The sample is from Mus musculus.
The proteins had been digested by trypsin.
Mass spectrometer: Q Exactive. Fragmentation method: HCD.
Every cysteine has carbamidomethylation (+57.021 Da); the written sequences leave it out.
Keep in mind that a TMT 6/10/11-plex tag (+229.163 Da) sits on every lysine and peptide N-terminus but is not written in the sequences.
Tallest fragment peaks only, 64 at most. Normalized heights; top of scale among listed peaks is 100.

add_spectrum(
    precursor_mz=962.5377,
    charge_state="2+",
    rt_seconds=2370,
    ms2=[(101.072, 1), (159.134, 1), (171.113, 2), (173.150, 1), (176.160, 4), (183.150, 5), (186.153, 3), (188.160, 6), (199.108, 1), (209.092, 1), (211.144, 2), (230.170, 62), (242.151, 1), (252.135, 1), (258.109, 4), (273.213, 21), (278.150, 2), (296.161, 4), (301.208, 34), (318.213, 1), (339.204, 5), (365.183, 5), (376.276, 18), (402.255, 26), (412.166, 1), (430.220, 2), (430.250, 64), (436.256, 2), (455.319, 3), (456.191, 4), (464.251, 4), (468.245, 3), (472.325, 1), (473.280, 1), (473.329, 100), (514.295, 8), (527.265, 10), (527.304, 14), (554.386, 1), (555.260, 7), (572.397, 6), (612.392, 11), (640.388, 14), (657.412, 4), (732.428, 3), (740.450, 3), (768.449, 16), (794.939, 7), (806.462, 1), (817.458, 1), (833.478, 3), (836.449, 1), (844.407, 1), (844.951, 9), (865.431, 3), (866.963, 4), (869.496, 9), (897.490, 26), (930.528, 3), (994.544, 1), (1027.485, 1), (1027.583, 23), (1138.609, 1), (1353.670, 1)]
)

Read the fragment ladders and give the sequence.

With a charge of 2+, the precursor at m/z 962.5377 amounts to 1923.061 Da as a neutral molecule.

y ions in order from the C-terminus, measured from water plus a proton (19.018):
y1 376.276: +357.258 = K(+229.16)
y2 473.329: +97.053 = P
y3 572.397: +99.068 = V
y4 732.428: +160.031 = C(+57.02)
y5 833.478: +101.050 = T
y6 930.528: +97.050 = P
y7 1027.583: +97.055 = P
What is left from the last y ion to MH+: 896.49 = an unresolved gap

Start at 1.007 (a proton) and follow the b series from the N-terminus:
b1 301.208: +300.201 = A with the terminal +229.16
b2 430.250: +129.042 = E
b3 527.304: +97.054 = P
b4 640.388: +113.084 = L/I
b5 768.449: +128.061 = Q
b6 897.490: +129.041 = E
b7 994.544: +97.054 = P

With a calculated mass of 1923.054 Da, AEPIQEPPTCVPK is the matched peptide. Telling L from I takes more than these masses.

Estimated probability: 0.99
Peak labels:
- 101.072: imm. Q
- 171.113: int. PT-28
- 183.150: int. PI-28
- 199.108: int. PT
- 211.144: int. PI
- 230.170: intact tag
- 242.151: int. IQ
- 258.109: int. QE
- 273.213: a1
- 278.150: int. PPT-18
- 296.161: int. PPT
- 301.208: b1
- 339.204: int. PIQ
- 376.276: y1
- 402.255: a2
- 430.250: b2
- 455.319: y2-18
- 456.191: int. PPTC
- 468.245: int. EPIQ
- 473.329: y2
- 514.295: y7^2
- 527.304: b3
- 554.386: y3-18
- 555.260: int. PPTCV
- 572.397: y3
- 612.392: a4
- 640.388: b4
- 732.428: y4
- 740.450: a5
- 768.449: b5
- 833.478: y5
- 869.496: a6
- 897.490: b6
- 930.528: y6
- 994.544: b7
- 1027.583: y7
- 1138.609: y8-18